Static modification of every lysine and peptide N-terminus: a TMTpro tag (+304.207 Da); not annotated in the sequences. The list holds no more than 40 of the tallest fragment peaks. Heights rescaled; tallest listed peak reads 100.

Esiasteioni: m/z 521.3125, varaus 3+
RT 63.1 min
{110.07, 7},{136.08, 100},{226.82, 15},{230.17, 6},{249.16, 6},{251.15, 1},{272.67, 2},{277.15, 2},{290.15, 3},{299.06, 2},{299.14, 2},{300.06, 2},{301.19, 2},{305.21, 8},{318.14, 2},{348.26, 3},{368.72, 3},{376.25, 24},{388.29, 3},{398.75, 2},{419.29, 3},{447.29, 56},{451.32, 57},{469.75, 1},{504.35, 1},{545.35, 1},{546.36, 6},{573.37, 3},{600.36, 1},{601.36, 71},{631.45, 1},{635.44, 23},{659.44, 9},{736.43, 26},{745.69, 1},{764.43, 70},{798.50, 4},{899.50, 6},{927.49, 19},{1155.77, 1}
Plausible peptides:
#1 AAPGYYLAK | 99%
Mods: only the fixed ones
Monoisotopic mass: 1560.9161 Da
Error: -0.3 ppm
Explained intensity: 87%
Cleavages seen: 6 of 8
Measured neutral mass: 1560.916 Da
Order not fixed by the main ion series: P3-G4, L7-A8
Fragment annotation:
m/z 136.08: Y immonium
m/z 601.36: b4
m/z 764.43: b5
m/z 451.32: y1
m/z 447.29: b2
m/z 736.43: a5
m/z 376.25: b1
m/z 635.44: y3
m/z 927.49: b6
m/z 305.21: whole tag
m/z 249.16: int. YL-CO
m/z 899.50: a6
m/z 798.50: y4
m/z 348.26: a1
m/z 419.29: a2
m/z 573.37: a4
m/z 277.15: int. YL
m/z 318.14: int. PGY
m/z 504.35: y2-H2O

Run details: Protease: trypsin. Note that the instrument was Orbitrap Fusion Lumos.